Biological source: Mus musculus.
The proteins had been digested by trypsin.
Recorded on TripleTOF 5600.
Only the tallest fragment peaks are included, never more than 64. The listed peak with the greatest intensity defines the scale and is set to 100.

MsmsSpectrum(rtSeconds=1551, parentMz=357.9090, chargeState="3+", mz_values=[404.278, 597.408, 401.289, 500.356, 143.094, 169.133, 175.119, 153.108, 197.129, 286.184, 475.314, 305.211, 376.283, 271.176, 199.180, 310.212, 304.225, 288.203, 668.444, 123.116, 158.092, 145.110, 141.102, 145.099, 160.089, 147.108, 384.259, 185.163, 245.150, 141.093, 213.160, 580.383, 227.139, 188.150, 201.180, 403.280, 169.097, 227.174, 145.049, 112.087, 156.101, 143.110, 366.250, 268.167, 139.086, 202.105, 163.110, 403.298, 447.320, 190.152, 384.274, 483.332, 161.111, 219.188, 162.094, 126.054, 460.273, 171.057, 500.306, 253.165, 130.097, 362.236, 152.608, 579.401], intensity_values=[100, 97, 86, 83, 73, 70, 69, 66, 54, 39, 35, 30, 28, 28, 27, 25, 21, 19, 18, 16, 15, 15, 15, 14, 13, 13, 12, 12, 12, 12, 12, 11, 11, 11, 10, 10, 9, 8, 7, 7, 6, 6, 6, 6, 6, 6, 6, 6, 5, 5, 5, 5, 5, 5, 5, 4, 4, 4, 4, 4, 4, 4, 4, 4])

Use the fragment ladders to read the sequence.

Precursor: m/z 357.9090; charge: 3+; neutral mass: 1070.705 Da.

The y series is read from the C-terminus and starts from water plus a proton (19.018):
y1 175.119: +156.101 = R
y2 288.203: +113.084 = L/I
y3 401.289: +113.086 = L/I
y4 500.356: +99.067 = V
y5 597.408: +97.052 = P
y6 668.444: +71.036 = A
How far from the last y ion to MH+? 403.27 = V with the terminal +304.21

b-ion series, N-terminus onward, starting at 1.007 (a proton):
b1 404.278: +403.271 = V with the terminal +304.21
b2 475.314: +71.036 = A

The matched peptide is (itraq8)-VAPVLIR, calculated mass 1070.712 Da. Telling L from I takes more than these masses.

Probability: 99%
Annotated peaks: {"404.278": "b(1)", "597.408": "y(5)", "401.289": "y(3)", "500.356": "y(4)", "169.133": "int PV-CO", "175.119": "y(1)", "197.129": "int PV", "475.314": "b(2)", "305.211": "whole tag", "376.283": "a(1)", "271.176": "y(2)-NH3", "199.180": "int LI-CO", "310.212": "int PVL", "288.203": "y(2)", "668.444": "y(6)", "158.092": "y(1)-NH3", "141.102": "int AP-CO", "384.259": "y(3)-NH3", "185.163": "int VL-CO", "213.160": "int VL", "580.383": "y(5)-NH3", "169.097": "int AP", "227.174": "int LI", "112.087": "imm. R-NH3", "268.167": "int APV", "447.320": "a(2)", "483.332": "y(4)-NH3"}